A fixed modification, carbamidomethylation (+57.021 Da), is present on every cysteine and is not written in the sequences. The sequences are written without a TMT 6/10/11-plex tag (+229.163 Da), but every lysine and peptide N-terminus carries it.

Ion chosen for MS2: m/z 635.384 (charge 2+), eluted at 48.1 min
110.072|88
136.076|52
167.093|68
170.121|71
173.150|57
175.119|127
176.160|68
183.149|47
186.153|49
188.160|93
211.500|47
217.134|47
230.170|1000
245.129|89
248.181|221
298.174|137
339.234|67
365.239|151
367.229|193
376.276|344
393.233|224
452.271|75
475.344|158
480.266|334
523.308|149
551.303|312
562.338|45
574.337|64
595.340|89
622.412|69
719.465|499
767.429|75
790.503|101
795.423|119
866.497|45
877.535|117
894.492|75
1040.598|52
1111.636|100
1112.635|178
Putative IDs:
1. YSAPFVK | secure, 99%
Calculated monoisotopic mass: 1268.7535 Da
Backbone bonds with an ion: 6 of 6
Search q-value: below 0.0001
Protein: Phycobiliprotein ApcE (apcE, P28035)
Protein positions: 426-432
Species: Synechococcus sp.
Measured neutral mass: 1268.753 Da
Stretches of unproven order: none
Ions assigned: imm. Y (136.076) | internal PF-CO (217.134) | cleaved tag (230.170) | internal PF (245.129) | a1 (365.239) | y1 (376.276) | b1 (393.233) | a2 (452.271) | y2 (475.344) | b2 (480.266) | a3 (523.308) | b3 (551.303) | y3 (622.412) | y4 (719.465) | a5 (767.429) | y5 (790.503) | b5 (795.423) | a6 (866.497) | y6 (877.535) | b6 (894.492)

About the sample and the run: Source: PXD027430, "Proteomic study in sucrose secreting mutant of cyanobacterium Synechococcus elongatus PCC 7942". The sample was taken from Synechococcus elongatus PCC 7942 = FACHB-805. The sample: strain: PCC 7942. Cleaved with trypsin. The instrument used was Q Exactive HF.